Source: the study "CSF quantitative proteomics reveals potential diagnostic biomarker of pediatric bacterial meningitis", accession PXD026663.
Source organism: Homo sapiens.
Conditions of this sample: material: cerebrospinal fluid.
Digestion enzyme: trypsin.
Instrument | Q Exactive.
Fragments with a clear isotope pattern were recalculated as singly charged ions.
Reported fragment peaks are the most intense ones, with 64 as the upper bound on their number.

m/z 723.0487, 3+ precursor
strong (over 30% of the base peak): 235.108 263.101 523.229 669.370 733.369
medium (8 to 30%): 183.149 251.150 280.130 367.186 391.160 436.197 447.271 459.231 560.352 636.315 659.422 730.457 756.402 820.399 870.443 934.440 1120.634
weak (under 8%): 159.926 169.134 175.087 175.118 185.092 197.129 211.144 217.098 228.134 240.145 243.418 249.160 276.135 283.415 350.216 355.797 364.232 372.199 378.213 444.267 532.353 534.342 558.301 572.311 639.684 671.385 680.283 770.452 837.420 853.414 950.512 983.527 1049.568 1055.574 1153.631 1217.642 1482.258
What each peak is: 169.134: int(PV-CO); 175.118: y1; 183.149: int(PL-CO); 185.092: int(SP); 197.129: int(PV); 211.144: int(PL); 228.134: int(LN); 235.108: a2; 251.150: int(LH); 263.101: b2; 276.135: int(FQ); 350.216: int(VLH); 364.232: int(LHL); 367.186: y7++; 372.199: y4-CH4SO; 391.160: b3; 436.197: y4; 447.271: int(PVLH); 459.231: y5-CH4SO; 523.229: y5; 560.352: int(PVLHL); 572.311: y6-CH4SO; 636.315: y6; 659.422: int(PVLHLV); 669.370: y7-CH4SO; 733.369: y7; 756.402: y8-CH4SO; 820.399: y8; 837.420: b7; 870.443: y9-CH4SO; 934.440: y9; 950.512: b8; 983.527: y10-CH4SO; 1049.568: b9; 1120.634: b10; 1153.631: y12-CH4SO; 1217.642: y12
Top candidate: DFQPVLHLVALNSPLSGGM[Oxidation]R
Conf.: firm
PTMs: oxidation on M19
Elemental formula: C96H155N27O28S
Theoretical neutral mass: 2166.1256 Da
Mass error: -0.6 ppm
Share of listed intensity explained: 85%
Bond coverage: 13 of 19
Protein: Collagen alpha-1(XVIII) chain (COL18A1, P39060)
Species: Homo sapiens
Precursor neutral mass: 2166.124 Da